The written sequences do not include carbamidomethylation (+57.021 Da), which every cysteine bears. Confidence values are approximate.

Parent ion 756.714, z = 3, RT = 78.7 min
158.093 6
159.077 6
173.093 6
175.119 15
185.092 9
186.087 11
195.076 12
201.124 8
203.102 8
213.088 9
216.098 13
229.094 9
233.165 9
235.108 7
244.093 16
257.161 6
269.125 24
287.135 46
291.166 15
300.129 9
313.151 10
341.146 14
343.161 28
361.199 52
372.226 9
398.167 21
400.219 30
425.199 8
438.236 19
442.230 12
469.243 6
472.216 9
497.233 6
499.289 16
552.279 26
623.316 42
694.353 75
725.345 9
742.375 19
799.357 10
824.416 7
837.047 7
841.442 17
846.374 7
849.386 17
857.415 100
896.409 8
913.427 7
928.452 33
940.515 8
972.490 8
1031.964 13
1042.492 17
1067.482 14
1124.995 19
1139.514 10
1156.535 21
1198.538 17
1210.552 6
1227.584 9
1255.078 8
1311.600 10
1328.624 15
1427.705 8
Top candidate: ASQIVNEVVTANNAYAANFGSK
Conf.: 99%
Modified residues: none | Molecular formula: C98H154N28O34 | Matched intensity: 69% | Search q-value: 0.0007 | Protein: Carbonic anhydrase (EHO51_14265, A0A3G8MAF1) | Protein positions: 2-23 | Precursor neutral mass: 2267.120 Da | Residues the ladder does not order: A1-S2, N6-E7, G20-K22
Labelled peaks:
int(AN-CO): 158.093
b2: 159.077
int(TA): 173.093
int(AN): 186.087
int(VT): 201.124
int(SQ): 216.098
int(NN): 229.094
int(AY): 235.108
int(NE): 244.093
b3-H2O: 269.125
b3: 287.135
y3: 291.166
int(ANN): 300.129
int(VNE): 343.161
a4: 372.226
b4: 400.219
y4: 438.236
int(VNEV): 442.230
b5: 499.289
y5: 552.279
y6: 623.316
y7: 694.353
b7-NH3: 725.345
b7: 742.375
b8-NH3: 824.416
b8: 841.442
y8: 857.415
y9: 928.452
b9: 940.515
y10: 1042.492
y11-NH3: 1139.514
y11: 1156.535
y12-NH3: 1210.552
y12: 1227.584
y13-NH3: 1311.600
y13: 1328.624
y14: 1427.705

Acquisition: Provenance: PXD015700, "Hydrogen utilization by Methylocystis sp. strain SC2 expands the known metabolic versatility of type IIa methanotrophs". This sample is of Methylocystis hydrogenophila origin. Sample conditions: strain: SC2; material: cells. Protease used: trypsin. Instrument | Q Exactive.